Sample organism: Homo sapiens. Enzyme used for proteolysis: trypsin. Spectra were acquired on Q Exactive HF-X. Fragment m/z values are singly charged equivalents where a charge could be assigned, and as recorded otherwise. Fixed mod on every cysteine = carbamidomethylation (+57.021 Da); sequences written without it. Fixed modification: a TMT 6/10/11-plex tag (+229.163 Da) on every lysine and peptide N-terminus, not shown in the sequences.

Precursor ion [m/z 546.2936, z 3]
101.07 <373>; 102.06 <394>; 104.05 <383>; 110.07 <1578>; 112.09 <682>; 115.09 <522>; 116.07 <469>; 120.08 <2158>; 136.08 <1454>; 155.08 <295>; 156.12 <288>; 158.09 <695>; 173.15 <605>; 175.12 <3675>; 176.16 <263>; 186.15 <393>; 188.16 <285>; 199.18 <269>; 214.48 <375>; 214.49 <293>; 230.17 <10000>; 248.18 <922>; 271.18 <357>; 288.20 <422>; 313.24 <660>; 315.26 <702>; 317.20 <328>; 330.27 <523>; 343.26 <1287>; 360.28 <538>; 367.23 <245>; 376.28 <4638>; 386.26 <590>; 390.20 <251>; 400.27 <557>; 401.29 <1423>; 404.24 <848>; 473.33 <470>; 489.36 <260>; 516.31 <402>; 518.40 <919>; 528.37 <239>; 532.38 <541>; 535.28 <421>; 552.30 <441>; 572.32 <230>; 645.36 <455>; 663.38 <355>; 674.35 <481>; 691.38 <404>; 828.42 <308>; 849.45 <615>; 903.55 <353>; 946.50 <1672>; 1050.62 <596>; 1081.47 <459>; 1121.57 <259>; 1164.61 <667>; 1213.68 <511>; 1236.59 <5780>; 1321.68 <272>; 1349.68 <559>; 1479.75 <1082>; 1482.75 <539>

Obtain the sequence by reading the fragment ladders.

For the precursor at m/z 546.2936 in charge state 3+, the neutral mass is 1635.859 Da.

The y series is read from the C-terminus and starts from water plus a proton (19.018):
y1 175.12: +156.10 = R
y2 288.20: +113.08 = L/I
y3 401.29: +113.09 = L/I
y4 516.31: +115.02 = D
y5 645.36: +129.05 = E
y7 849.45: +204.09 = possibly F + G (order not shown)
y8 946.50: +97.05 = P
From the final y ion to the whole peptide (MH+): 690.37 = an open gap

The b-ion series, read from the N-terminus, with a start of 1.007 (one proton):
b1 317.20: +316.19 = S with the terminal +229.16
b2 404.24: +87.04 = S
b3 535.28: +131.04 = M
b4 691.38: +156.10 = R
b? 1121.57: +430.19 = an open gap
b? 1236.59: +115.02 = D
b? 1349.68: +113.09 = L/I
The whole peptide (MH+ - H2O) lies 269.18 above the last b ion, matching possibly L/I + R (order not shown)

These steps get as far as SSMRP[204.09]EDLLR, leaving the gaps open. Mass does not tell L from I, so L stands for either.

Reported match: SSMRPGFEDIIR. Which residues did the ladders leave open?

204.09: GF, 204.090 by calculation
The whole peptide comes to 1635.861 Da, against 1635.859 measured.

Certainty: 99%
Matched peaks:
102.06,Imm-E
104.05,Imm-M
112.09,Imm-R-17
120.08,Imm-F
158.09,y1-17
175.12,y1
230.17,whole tag
271.18,y2-17
288.20,y2
317.20,b1
401.29,y3
404.24,b2
516.31,y4
535.28,b3
645.36,y5
663.38,a4
674.35,b4-17
691.38,b4
828.42,b6-17
849.45,y7
946.50,y8
1121.57,b8
1236.59,b9
1321.68,a10
1349.68,b10